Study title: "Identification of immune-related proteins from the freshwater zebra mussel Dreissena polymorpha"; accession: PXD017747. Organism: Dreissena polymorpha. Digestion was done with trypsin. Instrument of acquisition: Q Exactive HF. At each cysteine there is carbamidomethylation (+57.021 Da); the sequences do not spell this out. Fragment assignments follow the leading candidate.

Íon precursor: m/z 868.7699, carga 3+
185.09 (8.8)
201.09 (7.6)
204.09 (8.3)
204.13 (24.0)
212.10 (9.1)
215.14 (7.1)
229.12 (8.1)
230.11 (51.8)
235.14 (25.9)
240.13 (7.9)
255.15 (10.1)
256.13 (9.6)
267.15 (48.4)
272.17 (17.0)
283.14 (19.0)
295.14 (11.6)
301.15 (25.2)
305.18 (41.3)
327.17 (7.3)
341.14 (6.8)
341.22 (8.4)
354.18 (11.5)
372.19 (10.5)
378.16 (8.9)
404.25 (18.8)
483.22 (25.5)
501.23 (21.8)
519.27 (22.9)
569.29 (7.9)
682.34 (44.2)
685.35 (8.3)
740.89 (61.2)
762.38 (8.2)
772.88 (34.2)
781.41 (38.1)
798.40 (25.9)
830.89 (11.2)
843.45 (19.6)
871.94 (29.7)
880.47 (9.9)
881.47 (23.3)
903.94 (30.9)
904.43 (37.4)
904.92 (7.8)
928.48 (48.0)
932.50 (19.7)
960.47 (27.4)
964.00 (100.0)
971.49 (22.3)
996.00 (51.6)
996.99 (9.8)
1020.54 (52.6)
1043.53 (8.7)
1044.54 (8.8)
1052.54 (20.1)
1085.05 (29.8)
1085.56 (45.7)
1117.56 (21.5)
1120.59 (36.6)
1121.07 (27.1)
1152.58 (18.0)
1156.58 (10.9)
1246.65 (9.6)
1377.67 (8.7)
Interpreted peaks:
mz,ion
272.17,y2 +PR
772.88,y13++
903.94,y15++ +FD
960.47,y16++ +L
996.00,y17++ +A
1052.54,y18++ +I
1152.58,y20++ +AE
230.11,b3 +TGA
301.15,b4 +A
372.19,b5 +A
501.23,b6 +E
685.35,b8 +IA
255.15,y2-NH3
928.48,y8-H2O
1085.56,y9-NH3
740.89,y13-CH4SO++
871.94,y15-CH4SO++
964.00,y17-CH4SO++
1020.54,y18-CH4SO++
1043.53,y18-H2O++
212.10,b3-H2O
283.14,b4-H2O
354.18,b5-H2O
483.22,b6-H2O
904.43,y15++ isotope
Peptide call: TGAAAEIALFDACNPREM[Oxidation]TIAIPR
Match confidence: good, 90%
PTMs: oxidation on M18
Precursor mass error: +1.6 ppm
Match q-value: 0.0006
Protein match: Platelet-derived growth factor (PDGF) family profile domain-containing protein (DPMN_116218, A0A9D4QTC7)
Residues: 69-92
Neutral mass: 2603.288 Da
Peptide ends: one end was not made by the enzyme
Stretches of unproven order: T1-A3, F10-D11, A12-I22, P23-R24